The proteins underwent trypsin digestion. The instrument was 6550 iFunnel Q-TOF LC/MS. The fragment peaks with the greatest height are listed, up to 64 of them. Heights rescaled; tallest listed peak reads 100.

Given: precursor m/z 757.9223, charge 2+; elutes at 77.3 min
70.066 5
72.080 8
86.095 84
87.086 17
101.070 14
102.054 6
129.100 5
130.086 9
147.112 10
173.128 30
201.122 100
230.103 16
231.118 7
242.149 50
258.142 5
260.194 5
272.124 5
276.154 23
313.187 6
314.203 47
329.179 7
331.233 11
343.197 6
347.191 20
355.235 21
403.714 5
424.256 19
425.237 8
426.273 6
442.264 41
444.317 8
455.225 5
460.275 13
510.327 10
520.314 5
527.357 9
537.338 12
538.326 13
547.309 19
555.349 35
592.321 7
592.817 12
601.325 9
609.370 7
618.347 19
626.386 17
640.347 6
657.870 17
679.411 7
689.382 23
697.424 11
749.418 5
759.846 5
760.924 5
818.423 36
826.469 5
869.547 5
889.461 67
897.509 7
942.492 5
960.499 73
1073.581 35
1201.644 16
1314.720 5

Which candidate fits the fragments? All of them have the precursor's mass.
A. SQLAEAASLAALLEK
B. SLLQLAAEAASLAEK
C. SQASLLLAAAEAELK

SLLQLAAEAASLAEK, option B.

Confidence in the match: 99%
Identified fragments: 201.122 = b2, 86.095 = imm L/I, 960.499 = y10, 889.461 = y9, 242.149 = int(LQ), 314.203 = b3, 442.264 = b4, 818.423 = y8, 1073.581 = y11, 555.349 = b5, 173.128 = a2, 689.382 = y7, 276.154 = y2, 355.235 = int(LLQ), 347.191 = y3, 547.309 = y5, 424.256 = b4-H2O, 618.347 = y6, 626.386 = b6, 657.870 = y13++, 1201.644 = y12, 101.070 = imm Q, 460.275 = y4, 538.326 = b5-NH3, 537.338 = b5-H2O, 592.817 = y12-NH3++, 697.424 = b7, 147.112 = y1, 601.325 = y12++, 130.086 = y1-NH3, 527.357 = a5, 425.237 = b4-NH3, 679.411 = b7-H2O, 329.179 = y3-H2O, 592.321 = y12-H2O++, 897.509 = b9, 102.054 = imm E, 313.187 = int(QLA), 426.273 = int(LQLA), 343.197 = int(AASL), 272.124 = int(AAE), 1314.720 = y13, 258.142 = y2-H2O, 749.418 = prec-NH3++, 942.492 = y10-H2O, 826.469 = b8